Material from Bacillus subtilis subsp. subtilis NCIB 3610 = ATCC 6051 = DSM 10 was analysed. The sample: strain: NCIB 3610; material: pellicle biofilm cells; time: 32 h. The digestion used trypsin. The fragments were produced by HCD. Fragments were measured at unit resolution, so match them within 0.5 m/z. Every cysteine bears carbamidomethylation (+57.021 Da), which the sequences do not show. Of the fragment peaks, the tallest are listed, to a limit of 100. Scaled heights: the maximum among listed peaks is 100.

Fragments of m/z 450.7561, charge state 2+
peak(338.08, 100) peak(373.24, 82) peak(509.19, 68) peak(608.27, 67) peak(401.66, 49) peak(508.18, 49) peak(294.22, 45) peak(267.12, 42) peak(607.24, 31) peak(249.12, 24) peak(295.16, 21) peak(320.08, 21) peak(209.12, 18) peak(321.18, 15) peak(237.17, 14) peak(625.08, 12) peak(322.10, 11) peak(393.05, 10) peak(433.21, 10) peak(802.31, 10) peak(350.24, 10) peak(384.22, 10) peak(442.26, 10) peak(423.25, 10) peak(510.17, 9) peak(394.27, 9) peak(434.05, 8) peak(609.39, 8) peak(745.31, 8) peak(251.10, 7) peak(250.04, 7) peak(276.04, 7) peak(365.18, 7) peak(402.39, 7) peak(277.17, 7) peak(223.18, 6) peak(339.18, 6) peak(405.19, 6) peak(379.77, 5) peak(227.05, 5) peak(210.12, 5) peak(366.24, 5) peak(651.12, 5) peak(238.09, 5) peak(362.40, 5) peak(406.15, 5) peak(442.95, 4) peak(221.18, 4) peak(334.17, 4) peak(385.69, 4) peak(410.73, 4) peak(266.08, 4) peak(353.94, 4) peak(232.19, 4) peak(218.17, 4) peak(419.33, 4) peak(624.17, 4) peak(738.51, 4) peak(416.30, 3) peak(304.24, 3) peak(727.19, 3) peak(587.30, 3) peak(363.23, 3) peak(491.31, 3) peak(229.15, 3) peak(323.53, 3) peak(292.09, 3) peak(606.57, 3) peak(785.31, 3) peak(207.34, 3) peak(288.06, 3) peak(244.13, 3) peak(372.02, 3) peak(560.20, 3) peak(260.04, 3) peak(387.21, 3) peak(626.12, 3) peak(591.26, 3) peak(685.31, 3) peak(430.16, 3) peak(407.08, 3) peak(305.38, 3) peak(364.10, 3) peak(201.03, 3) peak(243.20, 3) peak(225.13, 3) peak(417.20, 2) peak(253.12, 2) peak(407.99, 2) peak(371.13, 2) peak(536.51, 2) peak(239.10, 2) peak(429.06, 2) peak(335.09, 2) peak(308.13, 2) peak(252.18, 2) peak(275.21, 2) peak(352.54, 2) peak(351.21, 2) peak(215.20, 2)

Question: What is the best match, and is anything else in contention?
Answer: VGHVGLYR
Certainty: 90%

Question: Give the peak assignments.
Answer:
| m/z | ion |
|---|---|
| 266.08 | a3 |
| 276.04 | b3-H2O |
| 294.22 | b3 |
| 320.08 | y2-H2O |
| 338.08 | y2 |
| 393.05 | b4 |
| 401.66 | y7^2 |
| 433.21 | y3-H2O |
| 508.18 | y4 |
| 607.24 | y5 |

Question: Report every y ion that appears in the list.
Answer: y2, y4, y5 and y7.

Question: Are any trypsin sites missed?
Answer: The peptide contains none.

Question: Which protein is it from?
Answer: Uracil phosphoribosyltransferase (upp, P39149), residues 97 to 104.